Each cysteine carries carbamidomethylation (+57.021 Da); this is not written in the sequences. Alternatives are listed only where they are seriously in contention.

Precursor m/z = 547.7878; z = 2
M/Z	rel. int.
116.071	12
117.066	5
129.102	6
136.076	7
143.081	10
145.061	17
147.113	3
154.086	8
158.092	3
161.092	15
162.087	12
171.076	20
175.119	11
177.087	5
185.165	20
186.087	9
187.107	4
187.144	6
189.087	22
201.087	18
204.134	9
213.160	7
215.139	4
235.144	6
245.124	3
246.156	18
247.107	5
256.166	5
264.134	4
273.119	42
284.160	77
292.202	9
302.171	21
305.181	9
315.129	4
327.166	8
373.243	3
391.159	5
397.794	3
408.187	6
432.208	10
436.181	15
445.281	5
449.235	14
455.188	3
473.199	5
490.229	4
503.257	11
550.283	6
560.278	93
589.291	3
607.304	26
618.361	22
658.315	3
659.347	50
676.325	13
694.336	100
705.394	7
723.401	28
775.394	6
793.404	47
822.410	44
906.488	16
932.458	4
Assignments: [(147.113, "y1"), (204.134, "y2"), (305.181, "y3"), (449.235, "y5"), (550.283, "y6"), (607.304, "y7"), (694.336, "y8"), (793.404, "y9"), (906.488, "y10"), (189.087, "b2"), (302.171, "b3"), (129.102, "y1-H2O"), (187.107, "y2-NH3"), (432.208, "y5-NH3"), (589.291, "y7-H2O"), (676.325, "y8-H2O"), (775.394, "y9-H2O"), (171.076, "b2-H2O"), (284.160, "b3-H2O"), (161.092, "a2"), (117.066, "internal SG-CO"), (145.061, "internal SG"), (185.165, "internal LV-CO"), (187.144, "internal TL-CO"), (213.160, "internal LV"), (215.139, "internal TL")]
Ranked matches:
#1 STLVSGTSGTGK, 99%
Monoisotopic mass: 1093.5615 Da
Bonds covered: 9 of 11
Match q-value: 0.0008
Neutral mass: 1093.561 Da

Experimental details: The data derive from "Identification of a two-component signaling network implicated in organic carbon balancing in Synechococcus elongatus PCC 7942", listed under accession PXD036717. Biological source: Synechococcus elongatus PCC 7942 = FACHB-805. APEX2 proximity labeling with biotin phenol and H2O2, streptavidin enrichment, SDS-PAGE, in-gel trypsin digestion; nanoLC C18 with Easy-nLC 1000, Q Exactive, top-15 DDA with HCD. Sample details: strain: PCC 7942; material: cells; genotype: sucrose export strain (CscB-SPS); extract: streptavidin-enriched biotinylated proteins; comparison: ManS-APEX2 bait versus parent strain without fusion. Protease: trypsin. Analysis was carried out on Q Exactive. Note that fragments of known charge are reported as if singly charged.